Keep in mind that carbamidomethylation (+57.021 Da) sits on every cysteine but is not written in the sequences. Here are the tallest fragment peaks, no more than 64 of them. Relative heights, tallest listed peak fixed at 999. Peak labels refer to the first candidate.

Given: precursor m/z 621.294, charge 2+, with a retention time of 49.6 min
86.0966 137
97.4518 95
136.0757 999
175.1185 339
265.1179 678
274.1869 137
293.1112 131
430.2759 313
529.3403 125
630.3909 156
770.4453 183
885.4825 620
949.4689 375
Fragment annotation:
136.0757	Y immonium
175.1185	y1
265.1179	a2
274.1869	y2
293.1112	b2
430.2759	y4
529.3403	y5
630.3909	y6
770.4453	y8-CH4SO
949.4689	y9
Potential peptides: {"YEDGM[Oxidation]TVGVVR": "near certain, 99%"}
Theoretical neutral mass: 1240.5758 Da; Intensity explained: 80%; Bonds covered: 6 of 10; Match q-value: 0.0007; Precursor neutral mass: 1240.573 Da; Order not fixed by the main ion series: Y1-E2, D3-M5, G8-V9

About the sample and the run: Digestion protease: trypsin. What were the spectra measured on? Q Exactive Plus.